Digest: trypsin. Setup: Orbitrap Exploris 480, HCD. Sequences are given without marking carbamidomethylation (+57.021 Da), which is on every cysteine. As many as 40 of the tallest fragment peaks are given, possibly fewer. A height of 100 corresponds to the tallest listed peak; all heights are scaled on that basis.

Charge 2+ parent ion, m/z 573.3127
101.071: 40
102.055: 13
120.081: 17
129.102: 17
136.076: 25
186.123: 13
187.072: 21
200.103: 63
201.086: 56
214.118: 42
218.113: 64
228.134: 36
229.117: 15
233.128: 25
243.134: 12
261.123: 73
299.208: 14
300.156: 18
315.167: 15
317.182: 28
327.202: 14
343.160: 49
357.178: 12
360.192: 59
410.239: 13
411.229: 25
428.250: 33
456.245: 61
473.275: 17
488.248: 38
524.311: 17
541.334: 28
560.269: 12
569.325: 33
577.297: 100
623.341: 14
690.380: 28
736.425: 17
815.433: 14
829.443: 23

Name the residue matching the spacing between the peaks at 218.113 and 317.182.
The two peaks differ by 99.069; this matches valine (V), residue mass 99.068.

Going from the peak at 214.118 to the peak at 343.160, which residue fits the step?
For a gap of 129.042, the match is glutamate (E), with residue mass 129.043.

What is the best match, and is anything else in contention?
GGVELLPYVQA
How sure: secure, 99%

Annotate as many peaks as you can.
y2 218.113; y3 317.182; y5 577.297; y6 690.380; b3 214.118; b4 343.160; b5 456.245; b6 569.325; b8 829.443; y2-H2O 200.103; y2-NH3 201.086; y3-NH3 300.156; y5-NH3 560.269; a3 186.123; a4 315.167; a5 428.250; a6 541.334; int(VQ) 228.134; int(VE) 229.117; int(PY-CO) 233.128; int(EL) 243.134; int(PY) 261.123; int(PYV) 360.192; int(LPYV) 473.275; int(PYVQ) 488.248; imm(Q) 101.071; imm(E) 102.055; imm(Y) 136.076